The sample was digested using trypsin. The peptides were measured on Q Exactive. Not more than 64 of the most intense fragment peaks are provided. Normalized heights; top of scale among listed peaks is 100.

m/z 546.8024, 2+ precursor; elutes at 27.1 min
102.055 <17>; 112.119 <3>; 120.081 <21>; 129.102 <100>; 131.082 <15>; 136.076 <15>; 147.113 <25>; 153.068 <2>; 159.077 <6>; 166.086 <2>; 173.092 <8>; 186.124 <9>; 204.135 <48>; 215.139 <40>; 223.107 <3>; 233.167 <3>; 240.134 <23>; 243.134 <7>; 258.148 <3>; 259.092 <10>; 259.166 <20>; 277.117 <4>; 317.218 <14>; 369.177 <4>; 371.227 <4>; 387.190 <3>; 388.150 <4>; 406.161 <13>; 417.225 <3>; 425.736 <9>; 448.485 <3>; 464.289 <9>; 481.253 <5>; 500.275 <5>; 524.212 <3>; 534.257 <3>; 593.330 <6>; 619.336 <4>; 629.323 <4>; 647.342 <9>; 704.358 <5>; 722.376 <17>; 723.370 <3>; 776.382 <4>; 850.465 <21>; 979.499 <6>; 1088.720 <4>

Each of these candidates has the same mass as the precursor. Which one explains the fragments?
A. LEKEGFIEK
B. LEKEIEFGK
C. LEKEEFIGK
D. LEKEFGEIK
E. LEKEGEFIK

C; LEKEEFIGK. Ion matches (b and y): 10 for A, 10 for B, 14 for C, 11 for D and 9 for E.

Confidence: 99%
Fragment annotation:
129.102: y1-H2O+
204.135: y2+
215.139: a2+
147.113: y1+
850.465: y7+
120.081: immonium F
722.376: y6+
102.055: immonium E
317.218: y3+
406.161: internal-EEF
259.092: internal-EE
186.124: y2-H2O+
425.736: y7++
464.289: y4+
243.134: b2+
593.330: y5+
979.499: y8+
704.358: y6-H2O+
481.253: y8-H2O++
500.275: b4+
629.323: b5+
776.382: b6+
277.117: internal-EF
369.177: internal-EKE-H2O
371.227: b3+
388.150: internal-EEF-H2O
417.225: y7-NH3++
534.257: internal-KEEF
387.190: internal-EKE